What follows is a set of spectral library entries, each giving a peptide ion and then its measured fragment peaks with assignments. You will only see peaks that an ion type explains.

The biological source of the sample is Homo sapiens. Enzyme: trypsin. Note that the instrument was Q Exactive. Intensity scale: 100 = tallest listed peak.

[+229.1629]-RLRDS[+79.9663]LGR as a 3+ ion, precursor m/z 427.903
112.087	21	R-NH3 immonium
158.092	9	y1-NH3
175.119	20	y1
193.639	5	b1^2+
215.113	6	y2-NH3
230.170	100	tag ion
232.140	8	y2
328.231	7	b3^2+
377.232	7	b4-NH3^2+
395.245	24	parent-H3PO4^3+
414.245	14	y4-H3PO4
420.256	5	b5-H3PO4^2+
529.270	8	y5-H3PO4
Assignment confidence: confident, 99%